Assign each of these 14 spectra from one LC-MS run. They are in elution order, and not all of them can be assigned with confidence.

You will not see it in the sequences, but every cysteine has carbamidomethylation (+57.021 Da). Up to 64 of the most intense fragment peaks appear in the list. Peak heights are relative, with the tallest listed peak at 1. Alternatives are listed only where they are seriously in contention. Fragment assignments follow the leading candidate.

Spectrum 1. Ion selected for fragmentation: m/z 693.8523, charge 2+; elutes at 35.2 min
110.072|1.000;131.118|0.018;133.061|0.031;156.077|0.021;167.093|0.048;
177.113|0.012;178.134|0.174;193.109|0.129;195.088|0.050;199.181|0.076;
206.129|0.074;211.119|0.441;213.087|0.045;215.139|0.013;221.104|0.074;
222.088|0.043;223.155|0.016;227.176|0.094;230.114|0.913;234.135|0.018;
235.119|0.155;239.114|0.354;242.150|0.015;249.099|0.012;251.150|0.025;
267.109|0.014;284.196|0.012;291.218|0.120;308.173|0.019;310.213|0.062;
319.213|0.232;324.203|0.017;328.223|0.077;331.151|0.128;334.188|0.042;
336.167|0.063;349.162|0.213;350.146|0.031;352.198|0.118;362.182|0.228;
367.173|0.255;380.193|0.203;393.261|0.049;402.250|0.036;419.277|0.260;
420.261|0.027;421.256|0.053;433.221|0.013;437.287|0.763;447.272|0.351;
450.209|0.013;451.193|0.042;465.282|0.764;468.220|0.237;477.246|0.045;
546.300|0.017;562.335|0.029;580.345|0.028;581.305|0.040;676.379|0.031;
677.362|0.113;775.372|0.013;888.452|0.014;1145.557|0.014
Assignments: 546.300 is y4; 775.372 is y6; 888.452 is y7; 1145.557 is y9; 242.150 is b2; 352.198 is b3-18
Possible identities: {"LQQELNDKENR": "good, 90%"}
Modified residues: none; Precursor error: +0.1 ppm; Measured neutral mass: 1385.690 Da; Stretches of unproven order: L1-Q2, Q3-E4, N6-D7, K8-R11

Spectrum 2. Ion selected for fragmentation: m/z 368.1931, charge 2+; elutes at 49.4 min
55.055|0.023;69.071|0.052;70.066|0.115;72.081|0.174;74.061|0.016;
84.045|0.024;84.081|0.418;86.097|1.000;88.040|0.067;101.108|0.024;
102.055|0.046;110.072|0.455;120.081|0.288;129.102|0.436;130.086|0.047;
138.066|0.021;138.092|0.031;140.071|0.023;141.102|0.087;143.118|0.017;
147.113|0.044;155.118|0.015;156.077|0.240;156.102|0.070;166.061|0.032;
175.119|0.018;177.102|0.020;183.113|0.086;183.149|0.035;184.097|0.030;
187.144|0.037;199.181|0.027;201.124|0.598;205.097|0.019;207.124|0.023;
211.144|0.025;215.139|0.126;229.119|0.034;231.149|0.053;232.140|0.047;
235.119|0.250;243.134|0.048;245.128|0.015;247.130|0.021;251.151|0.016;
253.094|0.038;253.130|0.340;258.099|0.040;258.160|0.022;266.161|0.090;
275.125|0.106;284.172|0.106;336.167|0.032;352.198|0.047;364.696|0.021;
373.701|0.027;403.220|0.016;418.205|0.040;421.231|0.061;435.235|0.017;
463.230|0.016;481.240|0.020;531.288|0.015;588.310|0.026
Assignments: 175.119 is y1; 232.140 is y2; 418.205 is y4; 531.288 is y5; 588.310 is y6; 205.097 is b2; 177.102 is a2; 84.045 is imm. E-18; 86.097 is imm. L/I; 102.055 is imm. E; 120.081 is imm. F
Possible identities: {"FGLGEGR": "firm, 98%"}
Modified residues: none; Precursor error: +0.7 ppm; Measured neutral mass: 734.372 Da; Stretches of unproven order: G4-E5

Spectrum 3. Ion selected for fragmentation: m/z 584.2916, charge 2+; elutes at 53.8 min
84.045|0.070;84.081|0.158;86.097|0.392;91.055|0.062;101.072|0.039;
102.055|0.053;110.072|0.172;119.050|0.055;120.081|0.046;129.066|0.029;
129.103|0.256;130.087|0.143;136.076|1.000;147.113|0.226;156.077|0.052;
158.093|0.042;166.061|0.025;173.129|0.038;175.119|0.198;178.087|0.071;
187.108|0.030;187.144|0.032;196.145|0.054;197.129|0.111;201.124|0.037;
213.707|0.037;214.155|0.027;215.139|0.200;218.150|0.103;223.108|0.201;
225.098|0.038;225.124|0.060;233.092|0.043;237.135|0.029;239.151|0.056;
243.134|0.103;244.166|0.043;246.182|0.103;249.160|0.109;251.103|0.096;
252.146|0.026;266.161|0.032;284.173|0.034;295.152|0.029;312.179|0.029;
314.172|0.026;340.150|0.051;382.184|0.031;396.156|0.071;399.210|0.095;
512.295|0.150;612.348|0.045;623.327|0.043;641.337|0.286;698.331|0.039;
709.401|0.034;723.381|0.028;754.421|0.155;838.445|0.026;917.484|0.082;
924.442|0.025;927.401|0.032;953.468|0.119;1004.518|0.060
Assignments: 175.119 is y1; 312.179 is y2; 399.210 is y3; 512.295 is y4; 641.337 is y5; 754.421 is y6; 917.484 is y7; 1004.518 is y8; 251.103 is b2; 158.093 is y1-17; 295.152 is y2-17; 382.184 is y3-17; 623.327 is y5-18; 233.092 is b2-18; 396.156 is b3-18; 223.108 is a2; 173.129 is int(IS-28); 201.124 is int(IS); 215.139 is int(IE-28); 225.098 is int(SH); 225.124 is int(IE-18); 243.134 is int(IE); 84.045 is imm. E-18; 86.097 is imm. L/I; 102.055 is imm. E; 110.072 is imm. H; 136.076 is imm. Y
Possible identities: {"YSYIEISHR": "firm, 99%"}
Modified residues: none; Precursor error: -2.9 ppm; Measured neutral mass: 1166.569 Da; Stretches of unproven order: none

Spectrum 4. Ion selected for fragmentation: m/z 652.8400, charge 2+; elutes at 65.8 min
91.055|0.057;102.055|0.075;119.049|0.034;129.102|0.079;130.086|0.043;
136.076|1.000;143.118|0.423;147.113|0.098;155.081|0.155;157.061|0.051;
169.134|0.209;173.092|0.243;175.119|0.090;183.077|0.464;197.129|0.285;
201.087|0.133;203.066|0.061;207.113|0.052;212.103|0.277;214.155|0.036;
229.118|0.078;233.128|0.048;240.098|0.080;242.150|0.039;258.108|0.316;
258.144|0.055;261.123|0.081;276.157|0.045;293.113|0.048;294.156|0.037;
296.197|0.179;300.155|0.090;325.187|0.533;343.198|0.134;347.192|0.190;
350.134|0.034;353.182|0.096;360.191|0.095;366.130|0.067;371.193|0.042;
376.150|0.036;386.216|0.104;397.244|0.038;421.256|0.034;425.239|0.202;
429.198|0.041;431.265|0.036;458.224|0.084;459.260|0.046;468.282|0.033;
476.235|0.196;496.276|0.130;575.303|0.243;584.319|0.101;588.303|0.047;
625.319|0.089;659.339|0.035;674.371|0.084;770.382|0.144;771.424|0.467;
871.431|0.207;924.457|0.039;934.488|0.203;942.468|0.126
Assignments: 147.113 is y1; 276.157 is y2; 347.192 is y3; 476.235 is y4; 575.303 is y5; 674.371 is y6; 771.424 is y7; 386.216 is y7^2+; 934.488 is y8; 201.087 is b2; 258.108 is b3; 371.193 is b4; 129.102 is y1-18; 130.086 is y1-17; 258.144 is y2-18; 458.224 is y4-18; 183.077 is b2-18; 240.098 is b3-18; 353.182 is b4-18; 102.055 is a1; 173.092 is a2; 343.198 is a4; 169.134 is int(PV-28); 197.129 is int(PV); 229.118 is int(VE); 233.128 is int(YP-28); 242.150 is int(AGI); 261.123 is int(YP); 296.197 is int(PVV); 300.155 is int(VEA); 360.191 is int(YPV); 425.239 is int(PVVE); 429.198 is int(VEAE); 459.260 is int(YPVV); 496.276 is int(PVVEA); 625.319 is int(PVVEAE); 136.076 is imm. Y
Possible identities: {"EAGIYPVVEAEK": "firm, 99%"}
Modified residues: none; Precursor error: -0.4 ppm; Measured neutral mass: 1303.665 Da; Stretches of unproven order: E1-A2

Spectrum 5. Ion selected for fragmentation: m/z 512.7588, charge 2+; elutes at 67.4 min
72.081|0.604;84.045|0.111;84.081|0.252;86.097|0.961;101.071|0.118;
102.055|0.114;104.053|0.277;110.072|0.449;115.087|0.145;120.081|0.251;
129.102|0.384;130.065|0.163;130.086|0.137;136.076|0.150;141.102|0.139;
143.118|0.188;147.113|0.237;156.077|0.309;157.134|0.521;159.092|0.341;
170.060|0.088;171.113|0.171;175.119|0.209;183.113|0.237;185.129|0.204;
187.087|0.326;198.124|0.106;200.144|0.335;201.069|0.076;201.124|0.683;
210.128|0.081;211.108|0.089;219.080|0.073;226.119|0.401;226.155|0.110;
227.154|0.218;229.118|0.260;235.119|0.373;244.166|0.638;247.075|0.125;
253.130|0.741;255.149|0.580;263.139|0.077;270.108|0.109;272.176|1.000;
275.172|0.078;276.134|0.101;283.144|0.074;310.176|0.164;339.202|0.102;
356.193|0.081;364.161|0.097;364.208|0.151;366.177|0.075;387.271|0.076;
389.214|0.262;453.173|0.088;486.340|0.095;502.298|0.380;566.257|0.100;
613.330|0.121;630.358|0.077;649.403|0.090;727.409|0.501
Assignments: 175.119 is y1; 387.271 is y3; 486.340 is y4; 649.403 is y5; 247.075 is b2; 219.080 is a2; 72.081 is imm. V; 84.045 is imm. E-18; 86.097 is imm. L/I; 102.055 is imm. E; 104.053 is imm. M; 136.076 is imm. Y
Possible identities: {"MDEYVVLR": "firm, 99%"}
Modified residues: none; Precursor error: -2.8 ppm; Measured neutral mass: 1023.503 Da; Stretches of unproven order: M1-D2, V6-L7

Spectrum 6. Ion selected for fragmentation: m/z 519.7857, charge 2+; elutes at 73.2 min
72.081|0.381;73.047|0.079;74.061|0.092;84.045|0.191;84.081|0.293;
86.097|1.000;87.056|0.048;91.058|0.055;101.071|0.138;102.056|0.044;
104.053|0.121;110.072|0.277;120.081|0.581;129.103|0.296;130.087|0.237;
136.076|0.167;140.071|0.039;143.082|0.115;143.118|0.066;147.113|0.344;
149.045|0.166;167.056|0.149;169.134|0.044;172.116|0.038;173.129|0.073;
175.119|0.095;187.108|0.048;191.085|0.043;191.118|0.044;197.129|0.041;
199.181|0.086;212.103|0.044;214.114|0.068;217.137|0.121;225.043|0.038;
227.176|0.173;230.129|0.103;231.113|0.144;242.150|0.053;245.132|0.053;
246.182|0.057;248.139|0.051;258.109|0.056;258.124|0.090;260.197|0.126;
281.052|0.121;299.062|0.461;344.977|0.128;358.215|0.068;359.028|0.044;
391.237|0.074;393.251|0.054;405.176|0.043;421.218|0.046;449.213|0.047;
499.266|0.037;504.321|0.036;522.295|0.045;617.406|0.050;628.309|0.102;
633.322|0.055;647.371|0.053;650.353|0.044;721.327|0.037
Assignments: 147.113 is y1; 246.182 is y2; 393.251 is y3; 522.295 is y4; 650.353 is y5; 129.103 is y1-18; 130.087 is y1-17; 633.322 is y5-17; 258.124 is b2-18; 499.266 is b4-18; 628.309 is b5-18; 101.071 is a1; 248.139 is a2; 405.176 is int(QEF); 72.081 is imm. V; 84.045 is imm. E-18; 84.081 is imm. K-17; 86.097 is imm. L/I; 102.056 is imm. E; 120.081 is imm. F
Possible identities: {"QFIQEFVK": "firm, 99%"}
Modified residues: none; Precursor error: +2.2 ppm; Measured neutral mass: 1037.557 Da; Stretches of unproven order: Q1-I3

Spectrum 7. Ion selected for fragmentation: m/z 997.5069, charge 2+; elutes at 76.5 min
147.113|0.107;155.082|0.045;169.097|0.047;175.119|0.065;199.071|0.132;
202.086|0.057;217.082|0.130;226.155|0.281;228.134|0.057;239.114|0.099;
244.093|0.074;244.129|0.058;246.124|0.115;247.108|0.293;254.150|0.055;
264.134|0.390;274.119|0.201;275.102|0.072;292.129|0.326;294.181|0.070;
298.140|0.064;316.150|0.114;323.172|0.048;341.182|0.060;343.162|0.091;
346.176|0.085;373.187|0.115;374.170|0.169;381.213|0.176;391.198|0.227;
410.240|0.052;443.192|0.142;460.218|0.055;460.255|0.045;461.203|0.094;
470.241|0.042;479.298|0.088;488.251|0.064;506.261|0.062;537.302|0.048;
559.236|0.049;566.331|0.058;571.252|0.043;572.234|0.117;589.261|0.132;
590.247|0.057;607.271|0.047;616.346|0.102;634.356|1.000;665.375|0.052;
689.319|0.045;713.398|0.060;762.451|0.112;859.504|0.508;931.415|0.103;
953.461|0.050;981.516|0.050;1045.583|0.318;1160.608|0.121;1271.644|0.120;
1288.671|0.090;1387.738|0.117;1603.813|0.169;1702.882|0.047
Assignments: 147.113 is y1; 294.181 is y2; 381.213 is y3; 537.302 is y5; 634.356 is y6; 762.451 is y7; 859.504 is y8; 1045.583 is y9; 1160.608 is y10; 1288.671 is y11; 1387.738 is y12; 1603.813 is y14; 1702.882 is y15; 292.129 is b2; 391.198 is b3; 607.271 is b5; 616.346 is y6-18; 1271.644 is y11-17; 274.119 is b2-18; 275.102 is b2-17; 373.187 is b3-18; 374.170 is b3-17; 460.218 is b4-18; 461.203 is b4-17; 589.261 is b5-18; 590.247 is b5-17; 689.319 is b6-17; 931.415 is b8-18; 264.134 is a2; 155.082 is int(PG); 199.071 is int(SE-18); 217.082 is int(SE); 226.155 is int(PK); 228.134 is int(VQ); 244.093 is int(QD); 244.129 is int(GVS); 254.150 is int(PGV); 298.140 is int(VSE-18); 316.150 is int(VSE); 341.182 is int(PGVS); 343.162 is int(VQD); 479.298 is int(PKPGV); 488.251 is int(PGVSF); 566.331 is int(PKPGVS)
Possible identities: {"QYVSEVQDWPKPGVSFK": "firm, 99%"}
Modified residues: none; Precursor error: +2.4 ppm; Measured neutral mass: 1992.999 Da; Stretches of unproven order: Q1-Y2, S4-E5, G13-V14

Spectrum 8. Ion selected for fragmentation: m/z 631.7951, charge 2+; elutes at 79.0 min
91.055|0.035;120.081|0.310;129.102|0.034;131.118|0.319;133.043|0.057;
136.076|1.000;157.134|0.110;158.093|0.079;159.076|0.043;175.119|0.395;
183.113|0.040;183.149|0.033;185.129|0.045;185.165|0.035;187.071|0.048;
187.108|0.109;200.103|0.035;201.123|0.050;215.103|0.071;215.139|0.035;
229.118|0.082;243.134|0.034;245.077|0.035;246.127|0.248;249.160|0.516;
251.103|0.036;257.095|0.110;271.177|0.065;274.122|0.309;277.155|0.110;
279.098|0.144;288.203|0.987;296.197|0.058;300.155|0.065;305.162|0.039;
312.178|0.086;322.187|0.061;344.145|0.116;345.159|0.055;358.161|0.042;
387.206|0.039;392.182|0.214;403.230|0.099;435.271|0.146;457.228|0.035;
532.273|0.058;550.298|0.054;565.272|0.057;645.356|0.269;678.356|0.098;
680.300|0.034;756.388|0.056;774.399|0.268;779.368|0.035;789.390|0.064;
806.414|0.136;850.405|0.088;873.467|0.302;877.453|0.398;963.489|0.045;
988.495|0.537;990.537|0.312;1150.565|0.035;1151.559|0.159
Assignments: 175.119 is y1; 312.178 is y2; 988.495 is y8; 1151.559 is y9; 158.093 is y1-17; 257.095 is b2-18; 120.081 is imm. F; 136.076 is imm. Y
Possible identities: {"[Gln->pyro-Glu]-QYFIDVSDHR": "good, 85%"}
Modified residues: cyclisation to pyroglutamate on the N-terminus; Precursor error: +2.3 ppm; Measured neutral mass: 1261.576 Da; Stretches of unproven order: F3-D8

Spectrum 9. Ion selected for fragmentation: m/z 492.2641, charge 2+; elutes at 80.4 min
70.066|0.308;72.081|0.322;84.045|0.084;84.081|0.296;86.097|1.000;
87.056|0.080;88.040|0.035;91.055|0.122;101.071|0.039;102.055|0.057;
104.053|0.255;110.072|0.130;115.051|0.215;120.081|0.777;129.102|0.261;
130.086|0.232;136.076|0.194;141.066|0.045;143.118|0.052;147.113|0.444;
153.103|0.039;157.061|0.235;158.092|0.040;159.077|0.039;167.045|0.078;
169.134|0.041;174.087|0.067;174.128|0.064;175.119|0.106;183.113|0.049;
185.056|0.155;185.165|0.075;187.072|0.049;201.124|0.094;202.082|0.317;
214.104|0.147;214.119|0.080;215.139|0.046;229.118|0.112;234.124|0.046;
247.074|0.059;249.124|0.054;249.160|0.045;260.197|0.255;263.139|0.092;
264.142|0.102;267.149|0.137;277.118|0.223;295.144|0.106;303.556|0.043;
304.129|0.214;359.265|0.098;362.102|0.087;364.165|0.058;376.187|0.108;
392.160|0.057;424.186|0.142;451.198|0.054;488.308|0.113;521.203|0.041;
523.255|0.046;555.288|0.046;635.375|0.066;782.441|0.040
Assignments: 147.113 is y1; 260.197 is y2; 359.265 is y3; 488.308 is y4; 635.375 is y5; 782.441 is y6; 202.082 is b2; 129.102 is y1-18; 130.086 is y1-17; 185.056 is b2-17; 174.087 is a2; 201.124 is int(EV-28); 229.118 is int(EV); 249.124 is int(FE-28); 267.149 is int(FF-28); 277.118 is int(FE); 295.144 is int(FF); 376.187 is int(FEV); 424.186 is int(FFE); 523.255 is int(FFEV); 72.081 is imm. V; 84.045 is imm. E-18; 84.081 is imm. K-17; 86.097 is imm. L/I; 87.056 is imm. N; 102.055 is imm. E; 120.081 is imm. F
Possible identities: {"SNFFEVIK": "firm, 99%"}
Modified residues: none; Precursor error: +1.3 ppm; Measured neutral mass: 982.514 Da; Stretches of unproven order: S1-N2

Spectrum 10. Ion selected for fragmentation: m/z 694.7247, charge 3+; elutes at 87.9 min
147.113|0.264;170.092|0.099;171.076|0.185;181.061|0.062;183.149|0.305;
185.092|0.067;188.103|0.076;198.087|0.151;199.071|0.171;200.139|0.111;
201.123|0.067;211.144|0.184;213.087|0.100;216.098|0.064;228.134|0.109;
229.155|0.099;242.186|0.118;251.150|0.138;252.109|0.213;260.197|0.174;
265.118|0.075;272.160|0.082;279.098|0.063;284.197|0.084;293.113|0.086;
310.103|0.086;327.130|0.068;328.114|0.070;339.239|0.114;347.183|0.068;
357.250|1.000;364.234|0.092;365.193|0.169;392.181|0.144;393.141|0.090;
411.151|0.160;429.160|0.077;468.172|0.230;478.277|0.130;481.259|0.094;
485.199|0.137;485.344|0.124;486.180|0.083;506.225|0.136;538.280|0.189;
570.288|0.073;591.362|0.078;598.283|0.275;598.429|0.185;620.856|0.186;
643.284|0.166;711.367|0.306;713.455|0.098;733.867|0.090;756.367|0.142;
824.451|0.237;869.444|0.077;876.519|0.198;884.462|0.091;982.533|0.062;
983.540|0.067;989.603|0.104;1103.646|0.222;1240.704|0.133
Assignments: 147.113 is y1; 260.197 is y2; 357.250 is y3; 485.344 is y4; 598.429 is y5; 713.455 is y6; 876.519 is y7; 989.603 is y8; 1103.646 is y9; 1240.704 is y10; 620.856 is y10^2+; 216.098 is b2; 242.186 is y2-18; 339.239 is y3-18; 198.087 is b2-18; 199.071 is b2-17; 327.130 is b3-18; 328.114 is b3-17; 429.160 is b4-17; 485.199 is b5-18; 486.180 is b5-17; 598.283 is b6-18; 711.367 is b7-18; 824.451 is b8-18; 481.259 is b9-18^2+; 538.280 is b10-18^2+; 733.867 is b13-18^2+; 188.103 is a2; 183.149 is int(PL-28); 200.139 is int(NI-28); 211.144 is int(PL); 228.134 is int(NI); 251.150 is int(LH); 252.109 is int(HN); 272.160 is int(TGI); 279.098 is int(YD); 284.197 is int(GIL); 364.234 is int(LLH); 365.193 is int(LHN); 392.181 is int(IYD); 478.277 is int(LLHN); 506.225 is int(NIYD)
Possible identities: {"QSETGILLHNIYDLKPLK": "tentative, 50%", "QSETGIILHNIYDLKPLK": "tentative, 50%"}
I/L variants: identical fragment masses.
Measured neutral mass: 2081.152 Da

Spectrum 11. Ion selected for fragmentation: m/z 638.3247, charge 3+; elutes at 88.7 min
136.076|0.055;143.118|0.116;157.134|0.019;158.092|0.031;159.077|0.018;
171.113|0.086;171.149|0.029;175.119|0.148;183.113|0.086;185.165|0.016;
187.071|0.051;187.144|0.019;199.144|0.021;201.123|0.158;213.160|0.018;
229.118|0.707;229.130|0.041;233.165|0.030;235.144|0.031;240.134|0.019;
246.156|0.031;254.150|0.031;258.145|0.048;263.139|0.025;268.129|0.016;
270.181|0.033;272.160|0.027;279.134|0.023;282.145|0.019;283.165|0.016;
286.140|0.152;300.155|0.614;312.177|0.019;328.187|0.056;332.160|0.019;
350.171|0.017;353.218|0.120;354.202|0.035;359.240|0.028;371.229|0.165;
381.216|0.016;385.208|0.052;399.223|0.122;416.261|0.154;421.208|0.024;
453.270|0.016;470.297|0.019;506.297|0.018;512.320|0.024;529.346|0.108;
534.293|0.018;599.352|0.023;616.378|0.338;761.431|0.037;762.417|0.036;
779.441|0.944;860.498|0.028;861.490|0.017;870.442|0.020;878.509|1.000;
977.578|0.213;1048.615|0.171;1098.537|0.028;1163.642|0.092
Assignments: 175.119 is y1; 870.442 is y8; 1098.537 is y10; 158.092 is y1-17; 283.165 is y5-18^2+
Possible identities: {"QTIDLLMPMSEAHASLR": "tentative, 60%"}
Measured neutral mass: 1911.952 Da
Further peaks fit a co-eluting peptide: LDAVVYSLGLAR (2+), giving 229.118 is b2; 246.156 is y2; 300.155 is b3; 359.240 is y3; 399.223 is b4; 416.261 is y4; 529.346 is y5; 616.378 is y6; 779.441 is y7; 878.509 is y8; 977.578 is y9; 1048.615 is y10; 1163.642 is y11

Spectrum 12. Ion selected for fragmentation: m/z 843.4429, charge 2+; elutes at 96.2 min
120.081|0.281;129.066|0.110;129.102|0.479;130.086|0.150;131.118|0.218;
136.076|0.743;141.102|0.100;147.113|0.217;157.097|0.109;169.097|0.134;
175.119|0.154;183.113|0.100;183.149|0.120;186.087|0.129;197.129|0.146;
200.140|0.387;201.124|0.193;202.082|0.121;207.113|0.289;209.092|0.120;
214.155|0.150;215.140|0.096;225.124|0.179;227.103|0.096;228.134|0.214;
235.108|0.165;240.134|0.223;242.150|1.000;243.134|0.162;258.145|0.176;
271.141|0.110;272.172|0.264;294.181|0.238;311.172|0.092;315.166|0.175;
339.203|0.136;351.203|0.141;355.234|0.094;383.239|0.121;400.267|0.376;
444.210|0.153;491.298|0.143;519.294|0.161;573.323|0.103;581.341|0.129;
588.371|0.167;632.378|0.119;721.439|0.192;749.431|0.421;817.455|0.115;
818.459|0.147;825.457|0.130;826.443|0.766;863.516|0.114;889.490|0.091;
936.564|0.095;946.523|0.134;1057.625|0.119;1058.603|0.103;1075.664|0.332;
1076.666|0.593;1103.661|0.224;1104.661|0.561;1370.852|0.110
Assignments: 147.113 is y1; 588.371 is y6; 1057.625 is y11; 227.103 is b2; 129.102 is y1-18; 130.086 is y1-17; 209.092 is b2-18
Possible identities: {"EPIECGADLIAGSLIK": "good, 90%"}
Modified residues: only the fixed ones; Precursor error: +0.4 ppm; Measured neutral mass: 1684.871 Da; Stretches of unproven order: E1-P2, I3-C5, G6-I10, A11-I15

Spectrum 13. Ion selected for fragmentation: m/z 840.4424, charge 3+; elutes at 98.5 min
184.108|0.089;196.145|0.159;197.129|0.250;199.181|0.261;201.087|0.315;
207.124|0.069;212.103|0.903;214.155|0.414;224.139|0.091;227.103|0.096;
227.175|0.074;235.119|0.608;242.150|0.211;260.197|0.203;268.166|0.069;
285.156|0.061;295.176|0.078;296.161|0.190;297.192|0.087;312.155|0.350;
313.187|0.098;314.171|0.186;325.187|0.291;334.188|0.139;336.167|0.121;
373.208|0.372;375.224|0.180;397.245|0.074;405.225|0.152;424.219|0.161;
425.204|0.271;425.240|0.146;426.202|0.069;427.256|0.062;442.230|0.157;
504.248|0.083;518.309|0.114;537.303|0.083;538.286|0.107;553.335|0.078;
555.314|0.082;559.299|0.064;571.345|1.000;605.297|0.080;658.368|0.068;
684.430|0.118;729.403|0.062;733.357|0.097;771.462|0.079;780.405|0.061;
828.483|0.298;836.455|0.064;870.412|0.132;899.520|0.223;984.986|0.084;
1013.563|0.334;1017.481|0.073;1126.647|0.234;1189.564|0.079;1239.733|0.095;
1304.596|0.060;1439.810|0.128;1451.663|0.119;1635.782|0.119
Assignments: 373.208 is y3; 504.248 is y4; 605.297 is y5; 733.357 is y6; 870.412 is y7; 1017.481 is y8; 1189.564 is y10; 1304.596 is y11; 1451.663 is y12; 1635.782 is y14; 984.986 is y17^2+; 227.175 is b2; 199.181 is a2
Possible identities: {"LLPNIPHVAIFDTAFHQTMPEK": "good, 90%"}
Modified residues: none; Precursor error: +0.4 ppm; Measured neutral mass: 2518.305 Da; Stretches of unproven order: P3-I5, P6-V8, A9-I10, T13-A14, P20-K22
Further peaks fit a co-eluting peptide: QIAELLNAGSLPVDLK (2+), giving 242.150 is b2; 260.197 is y2; 313.187 is b3; 375.224 is y3; 442.230 is b4; 555.314 is b5; 571.345 is y5; 684.430 is y6; 771.462 is y7; 828.483 is y8; 899.520 is y9; 1013.563 is y10; 1126.647 is y11; 1239.733 is y12; 1439.810 is y14

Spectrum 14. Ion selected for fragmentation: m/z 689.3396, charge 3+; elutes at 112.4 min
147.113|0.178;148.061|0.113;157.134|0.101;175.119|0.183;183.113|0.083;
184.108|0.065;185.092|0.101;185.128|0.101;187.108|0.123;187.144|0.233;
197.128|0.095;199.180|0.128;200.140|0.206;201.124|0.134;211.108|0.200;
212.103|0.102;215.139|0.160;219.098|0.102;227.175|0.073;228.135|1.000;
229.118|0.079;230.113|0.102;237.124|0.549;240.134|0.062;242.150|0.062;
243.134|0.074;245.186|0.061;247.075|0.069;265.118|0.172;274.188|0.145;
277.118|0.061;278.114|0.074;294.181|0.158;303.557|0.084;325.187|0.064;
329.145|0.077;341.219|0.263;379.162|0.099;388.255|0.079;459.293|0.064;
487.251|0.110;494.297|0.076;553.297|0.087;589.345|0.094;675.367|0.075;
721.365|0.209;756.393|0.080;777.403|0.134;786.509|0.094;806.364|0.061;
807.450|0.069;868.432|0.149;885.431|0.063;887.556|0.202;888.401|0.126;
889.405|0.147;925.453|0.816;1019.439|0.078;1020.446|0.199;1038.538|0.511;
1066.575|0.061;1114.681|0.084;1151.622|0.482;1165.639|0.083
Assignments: 147.113 is y1; 294.181 is y2; 494.297 is y4; 756.393 is y6; 885.431 is y7; 230.113 is b2; 212.103 is b2-18; 325.187 is b3-18; 553.297 is b5-18
Possible identities: {"QTLIDMIDNHEFDSLFK": "good, 90%"}
Modified residues: none; Precursor error: +6.9 ppm; Measured neutral mass: 2064.997 Da; Stretches of unproven order: Q1-T2, L3-H10, F12-D13, S14-L15
Further peaks fit a co-eluting peptide: VQLIGFGNFEVR (2+), giving 175.119 is y1; 228.135 is b2; 274.188 is y2; 341.219 is b3; 721.365 is y6; 868.432 is y7; 925.453 is y8; 1038.538 is y9; 1151.622 is y10

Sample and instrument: The sample was taken from Staphylococcus aureus. Sample details: strain: SA191REV (sequence type 239); material: cells; medium: LB. Digestion: trypsin. Acquisition was done on Q Exactive HF.